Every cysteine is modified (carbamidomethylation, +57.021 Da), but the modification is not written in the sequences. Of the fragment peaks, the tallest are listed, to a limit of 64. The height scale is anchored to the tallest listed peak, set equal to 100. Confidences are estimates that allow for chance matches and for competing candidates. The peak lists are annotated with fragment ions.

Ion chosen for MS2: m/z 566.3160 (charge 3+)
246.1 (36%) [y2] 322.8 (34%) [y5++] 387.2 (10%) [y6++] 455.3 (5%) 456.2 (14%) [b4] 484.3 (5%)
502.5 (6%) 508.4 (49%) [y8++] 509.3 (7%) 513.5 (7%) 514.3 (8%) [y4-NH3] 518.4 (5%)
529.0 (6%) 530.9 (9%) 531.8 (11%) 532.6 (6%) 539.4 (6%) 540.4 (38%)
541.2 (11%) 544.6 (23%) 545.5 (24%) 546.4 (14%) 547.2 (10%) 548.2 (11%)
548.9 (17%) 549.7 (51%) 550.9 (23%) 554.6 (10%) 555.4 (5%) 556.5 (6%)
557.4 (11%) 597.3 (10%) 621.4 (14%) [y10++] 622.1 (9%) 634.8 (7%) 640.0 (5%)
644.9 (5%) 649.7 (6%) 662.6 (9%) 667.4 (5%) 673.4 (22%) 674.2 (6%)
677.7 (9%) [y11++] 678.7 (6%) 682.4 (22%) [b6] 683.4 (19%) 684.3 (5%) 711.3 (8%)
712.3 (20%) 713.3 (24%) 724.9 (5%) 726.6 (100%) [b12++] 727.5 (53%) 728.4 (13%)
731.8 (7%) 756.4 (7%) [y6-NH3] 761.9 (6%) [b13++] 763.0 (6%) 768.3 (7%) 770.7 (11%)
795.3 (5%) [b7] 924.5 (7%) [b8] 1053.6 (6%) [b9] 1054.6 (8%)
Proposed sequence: SRVLPELEEIREAR
Certainty: almost certain
Other candidates: none in contention
Share of listed intensity explained: 35%; Observed mass: 1695.926 Da

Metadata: The proteins were cleaved with trypsin. The experiment used CID for fragmentation. Fragment masses are of low resolution, good to about 0.5 m/z.